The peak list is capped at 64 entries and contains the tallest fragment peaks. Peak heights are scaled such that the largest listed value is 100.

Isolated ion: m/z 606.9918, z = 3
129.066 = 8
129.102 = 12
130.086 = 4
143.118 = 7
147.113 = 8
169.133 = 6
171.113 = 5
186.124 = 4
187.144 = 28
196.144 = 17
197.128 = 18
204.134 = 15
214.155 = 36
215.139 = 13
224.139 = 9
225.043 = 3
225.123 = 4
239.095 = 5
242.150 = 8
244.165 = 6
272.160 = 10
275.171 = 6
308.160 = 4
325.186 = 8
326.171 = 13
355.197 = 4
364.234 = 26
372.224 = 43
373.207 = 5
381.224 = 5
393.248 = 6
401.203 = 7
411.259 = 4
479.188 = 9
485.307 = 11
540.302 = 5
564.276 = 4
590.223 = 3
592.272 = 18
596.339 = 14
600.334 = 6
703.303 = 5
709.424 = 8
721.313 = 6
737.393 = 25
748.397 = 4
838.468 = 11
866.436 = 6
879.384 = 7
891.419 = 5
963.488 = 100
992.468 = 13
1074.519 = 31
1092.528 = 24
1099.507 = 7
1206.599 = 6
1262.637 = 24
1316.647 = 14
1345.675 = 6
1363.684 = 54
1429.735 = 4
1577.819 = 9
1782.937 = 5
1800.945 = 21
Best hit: QITITGIEPEHDIPAGK (confidence 99%)
Molecular formula: C80H131N21O27; Calculated mass: 1817.9523 Da; Error: +0.7 ppm; Bond coverage: 13 of 16; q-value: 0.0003; Neutral mass: 1817.954 Da
Interpreted peaks: {"y1 +K": 147.113, "y2 +G": 204.134, "y3 +A": 275.171, "y4 +P": 372.224, "y5 +I": 485.307, "y6 +D": 600.334, "y7 +H": 737.393, "y8 +E": 866.436, "y9 +P": 963.488, "y10 +E": 1092.528, "y12 +GI": 1262.637, "y13 +T": 1363.684, "y15 +TI": 1577.819, "b2 +QI": 242.150, "y1-18": 129.102, "y1-17": 130.086, "y2-18": 186.124, "y4-17": 355.197, "y10-18": 1074.519, "y13-18": 1345.675, "b2-18": 224.139, "b2-17": 225.123, "b3-18": 325.186, "b3-17": 326.171, "b5-17": 540.302, "b6-18": 596.339, "b7-18": 709.424, "b8-18": 838.468, "b12-18": 1316.647, "b13-18": 1429.735, "a2": 214.155, "internal AG": 129.066, "internal GI-28": 143.118, "internal GI": 171.113, "internal IT-28": 187.144, "internal IT-18": 197.128, "internal IT": 215.139, "internal ITG": 272.160, "internal TITG": 373.207, "internal TGIE": 401.203, "internal PEHD": 479.188, "internal PEHDI": 592.272}

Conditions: The biological source of the sample is Candidatus Nitrosocaldus cavascurensis. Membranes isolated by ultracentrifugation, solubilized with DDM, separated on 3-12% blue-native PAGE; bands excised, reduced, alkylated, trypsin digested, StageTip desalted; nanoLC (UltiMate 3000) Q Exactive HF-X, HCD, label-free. The sample: material: cell membrane fraction; medium: freshwater medium with 1 mM ammonium chloride and 1 mM pyruvate; setting: bioreactor batch culture at 68 °C, pH 7.0; extract: n-dodecyl-beta-D-maltoside solubilized membrane proteins, blue-native PAGE gel bands. The enzyme used for digestion was trypsin. Where isotope peaks gave a fragment's charge, it was converted to its singly charged m/z.